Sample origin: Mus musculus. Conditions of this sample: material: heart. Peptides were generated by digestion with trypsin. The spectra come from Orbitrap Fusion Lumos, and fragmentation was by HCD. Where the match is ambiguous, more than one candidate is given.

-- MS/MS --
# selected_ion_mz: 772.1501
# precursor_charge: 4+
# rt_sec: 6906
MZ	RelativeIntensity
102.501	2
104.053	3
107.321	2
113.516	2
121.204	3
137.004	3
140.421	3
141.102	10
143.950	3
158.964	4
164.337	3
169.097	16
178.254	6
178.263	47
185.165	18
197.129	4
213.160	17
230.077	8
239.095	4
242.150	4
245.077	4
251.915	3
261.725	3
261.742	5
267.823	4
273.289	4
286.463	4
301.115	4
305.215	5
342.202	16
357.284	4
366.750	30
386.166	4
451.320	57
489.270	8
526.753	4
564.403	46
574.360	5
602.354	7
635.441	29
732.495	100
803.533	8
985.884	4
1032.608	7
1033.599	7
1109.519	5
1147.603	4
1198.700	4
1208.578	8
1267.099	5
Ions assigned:
451.320	y1 +K(+304.21)
564.403	y2 +L
635.441	y3 +A
732.495	y4 +P
366.750	y4++
803.533	y5 +A
1032.608	y7 +ND
213.160	b2 +IV
342.202	b3 +E
489.270	b4 +F
602.354	b5 +L
1208.578	b10
185.165	a2
574.360	a5
141.102	AP-CO internal
169.097	AP internal
230.077	ND internal
242.150	LQ internal
245.077	DE internal
301.115	NDA internal
386.166	DGVN internal
104.053	imm M
305.215	tag ion
First choice: IVEFLQSFDEITAMTGDGVNDAPALK(+304.21)
Match confidence: very likely
Other possibilities: n/a
Mods: a TMTpro tag on K26; Elemental formula: C131[13C]7H218N30[15N]2O45S; Theoretical neutral mass: 3084.5650 Da; Matched intensity: 74%; From protein: Sarcoplasmic/endoplasmic reticulum calcium ATPase 2 (Atp2a2, O55143); Taxon: Mus musculus